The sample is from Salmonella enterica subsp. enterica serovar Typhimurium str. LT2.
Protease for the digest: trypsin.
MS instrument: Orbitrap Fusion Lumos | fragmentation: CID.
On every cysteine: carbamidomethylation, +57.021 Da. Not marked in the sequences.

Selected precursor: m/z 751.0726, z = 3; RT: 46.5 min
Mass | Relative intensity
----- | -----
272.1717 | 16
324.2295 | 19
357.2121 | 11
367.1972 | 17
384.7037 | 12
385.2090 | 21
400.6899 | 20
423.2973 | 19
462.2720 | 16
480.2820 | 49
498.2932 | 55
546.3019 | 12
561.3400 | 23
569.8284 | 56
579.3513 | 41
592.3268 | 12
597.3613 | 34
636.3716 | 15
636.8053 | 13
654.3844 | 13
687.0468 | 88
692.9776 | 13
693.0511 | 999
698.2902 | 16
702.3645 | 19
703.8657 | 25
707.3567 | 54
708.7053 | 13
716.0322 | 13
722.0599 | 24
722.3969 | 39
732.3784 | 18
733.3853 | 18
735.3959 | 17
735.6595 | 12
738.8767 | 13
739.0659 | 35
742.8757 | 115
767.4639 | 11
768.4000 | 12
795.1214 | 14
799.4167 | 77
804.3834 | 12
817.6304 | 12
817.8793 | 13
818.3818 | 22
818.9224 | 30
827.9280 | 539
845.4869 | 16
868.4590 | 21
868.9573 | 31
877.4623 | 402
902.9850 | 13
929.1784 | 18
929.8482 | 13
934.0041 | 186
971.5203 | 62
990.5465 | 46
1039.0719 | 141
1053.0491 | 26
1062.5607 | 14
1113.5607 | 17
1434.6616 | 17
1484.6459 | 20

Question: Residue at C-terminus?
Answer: Lysine, written K.

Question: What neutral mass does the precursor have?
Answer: (m/z − 1.00728) × 3 = 2250.196 Da.

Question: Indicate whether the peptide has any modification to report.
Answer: None to report.

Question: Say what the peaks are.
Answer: 546.3019: y4 | 845.4869: y7 | 569.8284: y9(2+) | 707.3567: y11(2+) | 742.8757: y12(2+) | 799.4167: y13(2+) | 827.9280: y14(2+) | 877.4623: y15(2+) | 934.0041: y16(2+) | 990.5465: y17(2+) | 1039.0719: y18(2+) | 693.0511: y18(3+) | 722.0599: y19(3+) | 385.2090: b4 | 498.2932: b5 | 597.3613: b6 | 654.3844: b7 | 767.4639: b8 | 1113.5607: b11 | 703.8657: b13(2+) | 902.9850: b17(2+) | 971.5203: b18(2+) | 1053.0491: b19(2+) | 818.9224: y14-H2O(2+) | 868.4590: y15-H2O(2+) | 868.9573: y15-NH3(2+) | 367.1972: b4-H2O | 480.2820: b5-H2O | 579.3513: b6-H2O | 636.3716: b7-H2O | 357.2121: a4 | 324.2295: int. PLL | 423.2973: int. PLLV | 722.3969: y19(3+) iso1

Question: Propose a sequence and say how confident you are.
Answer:
1. SSPLLVGIACDRHSLVVHYK 99%